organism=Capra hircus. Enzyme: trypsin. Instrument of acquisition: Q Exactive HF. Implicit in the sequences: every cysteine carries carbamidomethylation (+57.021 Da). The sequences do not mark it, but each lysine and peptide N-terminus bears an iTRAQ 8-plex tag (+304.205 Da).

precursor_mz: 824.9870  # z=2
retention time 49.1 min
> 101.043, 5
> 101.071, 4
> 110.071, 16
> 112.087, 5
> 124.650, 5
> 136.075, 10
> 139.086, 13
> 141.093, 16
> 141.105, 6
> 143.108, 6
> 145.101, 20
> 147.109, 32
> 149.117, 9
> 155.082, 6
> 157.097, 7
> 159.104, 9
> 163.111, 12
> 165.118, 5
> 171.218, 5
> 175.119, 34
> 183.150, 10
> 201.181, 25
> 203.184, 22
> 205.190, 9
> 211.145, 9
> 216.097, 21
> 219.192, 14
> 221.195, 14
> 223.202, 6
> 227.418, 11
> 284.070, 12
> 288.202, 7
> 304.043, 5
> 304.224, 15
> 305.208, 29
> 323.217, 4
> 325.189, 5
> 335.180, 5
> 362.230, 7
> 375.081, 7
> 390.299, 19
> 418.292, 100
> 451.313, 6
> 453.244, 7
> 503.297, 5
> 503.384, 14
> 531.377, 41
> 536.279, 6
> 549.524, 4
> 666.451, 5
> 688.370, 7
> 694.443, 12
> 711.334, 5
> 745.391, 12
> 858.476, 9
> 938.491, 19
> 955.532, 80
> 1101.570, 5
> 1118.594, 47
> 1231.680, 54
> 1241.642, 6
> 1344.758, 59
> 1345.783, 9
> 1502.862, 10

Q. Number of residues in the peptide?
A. 12 residues long.

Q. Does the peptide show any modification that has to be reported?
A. No modification to report.

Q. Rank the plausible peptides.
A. LLYPLGGQTNLR
Estimated confidence: secure, 99%

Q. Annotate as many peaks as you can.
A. immonium Q at 101.071 | immonium R-NH3 at 112.087 | immonium Y at 136.075 | y1 at 175.119 | internal-PL-CO at 183.150 | internal-PL at 211.145 | internal-TN at 216.097 | y2 at 288.202 | a1 at 390.299 | b1 at 418.292 | internal-PLGGQ at 453.244 | y4 at 503.297 | a2 at 503.384 | b2 at 531.377 | a3 at 666.451 | y6 at 688.370 | b3 at 694.443 | y7 at 745.391 | y8 at 858.476 | y9-NH3 at 938.491 | y9 at 955.532 | y10-NH3 at 1101.570 | y10 at 1118.594 | y11 at 1231.680 | b10-NH3 at 1344.758

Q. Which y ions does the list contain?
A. y1, y2, y4, y6, y7, y8, y9, y10 and y11.

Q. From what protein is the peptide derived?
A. Nucleoporin NUP188 (NUP188, A0A452EZI1), residues 501 to 512 (other genes whose proteins hold it: 1).

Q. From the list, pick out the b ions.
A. b1, b2 and b3.